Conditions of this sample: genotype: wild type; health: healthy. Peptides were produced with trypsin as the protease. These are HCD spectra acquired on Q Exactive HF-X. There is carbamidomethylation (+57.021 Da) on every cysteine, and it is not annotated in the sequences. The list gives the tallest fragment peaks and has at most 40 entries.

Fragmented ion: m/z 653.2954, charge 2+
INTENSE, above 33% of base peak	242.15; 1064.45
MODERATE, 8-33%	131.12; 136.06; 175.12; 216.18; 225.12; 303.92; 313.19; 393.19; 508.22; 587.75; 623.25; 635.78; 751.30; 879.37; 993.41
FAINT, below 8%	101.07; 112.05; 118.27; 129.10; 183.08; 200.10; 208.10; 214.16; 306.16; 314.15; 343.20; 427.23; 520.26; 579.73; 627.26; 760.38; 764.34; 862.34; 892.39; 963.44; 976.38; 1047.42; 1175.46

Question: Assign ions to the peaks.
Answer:
175.12 → y1 +R
306.16 → y2 +M
393.19 → y3 +S
508.22 → y4 +D
623.25 → y5 +D
751.30 → y6 +Q
879.37 → y7 +Q
993.41 → y8 +N
1064.45 → y9 +A
242.15 → b2 +IQ
313.19 → b3 +A
427.23 → b4 +N
862.34 → y7-NH3
976.38 → y8-NH3
1047.42 → y9-NH3
587.75 → y10-H2O²⁺
225.12 → b2-NH3
214.16 → a2
200.10 → internal QA
314.15 → internal QAN
101.07 → imm(Q)

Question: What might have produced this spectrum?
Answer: IQANQQDDSMR
Chance of being right: 99%

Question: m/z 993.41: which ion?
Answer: That peak, m/z 993.41, is y8: the last 8 residues (NQQDDSMR), charge 1+.

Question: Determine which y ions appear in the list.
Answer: y1, y2, y3, y4, y5, y6, y7, y8 and y9.

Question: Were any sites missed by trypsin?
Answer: Count: 0.

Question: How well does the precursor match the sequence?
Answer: Calculated m/z 653.2962 implies an error of -1.3 ppm.